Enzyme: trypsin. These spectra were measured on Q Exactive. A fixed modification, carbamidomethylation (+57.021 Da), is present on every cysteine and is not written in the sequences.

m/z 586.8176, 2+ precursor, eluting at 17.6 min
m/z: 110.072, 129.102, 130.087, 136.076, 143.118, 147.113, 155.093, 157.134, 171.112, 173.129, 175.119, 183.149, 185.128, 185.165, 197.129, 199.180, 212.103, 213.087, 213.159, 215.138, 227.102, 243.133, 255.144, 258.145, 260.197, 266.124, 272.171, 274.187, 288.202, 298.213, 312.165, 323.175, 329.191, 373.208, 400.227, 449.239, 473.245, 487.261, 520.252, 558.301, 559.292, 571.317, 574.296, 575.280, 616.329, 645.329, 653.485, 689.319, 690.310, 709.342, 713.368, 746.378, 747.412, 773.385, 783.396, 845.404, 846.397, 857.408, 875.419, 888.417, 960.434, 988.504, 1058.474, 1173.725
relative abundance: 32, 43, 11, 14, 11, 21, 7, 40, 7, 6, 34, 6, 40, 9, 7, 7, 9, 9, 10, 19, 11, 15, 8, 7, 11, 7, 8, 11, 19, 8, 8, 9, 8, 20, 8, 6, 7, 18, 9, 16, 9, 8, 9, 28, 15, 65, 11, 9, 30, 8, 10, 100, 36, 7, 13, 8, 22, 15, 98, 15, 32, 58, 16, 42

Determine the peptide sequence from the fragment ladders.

Converting the precursor at m/z 586.8176 (2+) to neutral mass gives 1171.621 Da.

y ions in order from the C-terminus, measured from water plus a proton (19.018):
y1 175.119: +156.101 = R
y2 272.171: +97.052 = P
y3 329.191: +57.020 = G
y4 400.227: +71.036 = A
y5 487.261: +87.034 = S
y6 558.301: +71.040 = A
y7 645.329: +87.028 = S
y8 746.378: +101.049 = T
y9 875.419: +129.041 = E
y10 988.504: +113.085 = L/I
Subtracting the last y ion from MH+: 184.12 = a gap, perhaps A + L/I

b ladder (N-terminus first), start = proton (1.007):
b2 185.128: +184.121 = a gap, perhaps A + L/I
b3 298.213: +113.085 = L/I

Reading, N- to C-terminus: [184.121 Da]LETSASAGPR (unresolved stretches are given as masses). Each L may be isoleucine.

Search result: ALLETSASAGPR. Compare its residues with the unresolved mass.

184.121: AL, 184.121 by calculation
Total: 1171.620 Da calculated, 1171.621 Da from the precursor.

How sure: very high, 99%
Assignments: {"y8": 746.378, "y9": 875.419, "y7": 645.329, "y10": 988.504, "b2": 185.128, "a2": 157.134, "y1": 175.119, "internal LE-CO": 215.138, "y5": 487.261, "y6": 558.301, "internal LE": 243.133, "y9-H2O": 857.408, "y3-NH3": 312.165, "y2": 272.171, "b3": 298.213, "y4": 400.227, "y2-NH3": 255.144, "y3": 329.191}